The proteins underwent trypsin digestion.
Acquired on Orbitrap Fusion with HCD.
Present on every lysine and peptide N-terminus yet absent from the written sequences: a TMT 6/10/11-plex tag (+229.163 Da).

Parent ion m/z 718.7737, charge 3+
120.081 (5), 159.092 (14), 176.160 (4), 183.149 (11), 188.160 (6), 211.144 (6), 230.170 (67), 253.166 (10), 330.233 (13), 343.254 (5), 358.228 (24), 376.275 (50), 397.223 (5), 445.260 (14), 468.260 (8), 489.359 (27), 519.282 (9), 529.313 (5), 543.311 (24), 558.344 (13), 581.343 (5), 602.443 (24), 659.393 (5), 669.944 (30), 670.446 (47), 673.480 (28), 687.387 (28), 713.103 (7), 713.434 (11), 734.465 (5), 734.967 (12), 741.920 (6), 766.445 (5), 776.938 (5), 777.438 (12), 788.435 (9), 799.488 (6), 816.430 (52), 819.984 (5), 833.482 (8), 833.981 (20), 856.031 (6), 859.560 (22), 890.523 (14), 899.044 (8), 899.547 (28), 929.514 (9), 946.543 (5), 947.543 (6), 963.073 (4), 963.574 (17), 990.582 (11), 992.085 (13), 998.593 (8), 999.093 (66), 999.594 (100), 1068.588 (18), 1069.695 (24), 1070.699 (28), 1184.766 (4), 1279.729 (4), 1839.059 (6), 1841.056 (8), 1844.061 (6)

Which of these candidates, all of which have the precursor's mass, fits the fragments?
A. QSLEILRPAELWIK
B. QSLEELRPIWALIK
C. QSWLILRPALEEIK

Candidate B, QSLEELRPIWALIK. Ion matches (b and y): 9 for A, 18 for B and 6 for C.

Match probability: 99%
Matched peaks:
- 376.28: y1 +K
- 489.36: y2 +I
- 602.44: y3 +L
- 673.48: y4 +A
- 859.56: y5 +W
- 1069.70: y7 +PI
- 669.94: y9(2+) +LR
- 734.47: y10(2+) +E
- 899.04: y13(2+) +SLE
- 358.23: b1 +Q
- 445.26: b2 +S
- 558.34: b3 +L
- 687.39: b4 +E
- 816.43: b5 +E
- 929.51: b6 +L
- 543.31: b7(2+) +R
- 776.94: b11(2+)
- 833.48: b12(2+) +L
- 890.52: y13-NH3(2+)
- 1068.59: b7-NH3
- 330.23: a1
- 659.39: a4
- 788.44: a5
- 713.10: precursor-NH3(3+)
- 183.15: int(PI-CO)
- 211.14: int(PI)
- 397.22: int(PIW)
- 468.26: int(PIWA)
- 581.34: int(PIWAL)
- 159.09: Imm-W
- 230.17: intact tag
- 670.45: y9(2+) isotope
- 713.43: precursor-NH3(3+) isotope
- 1070.70: y7 isotope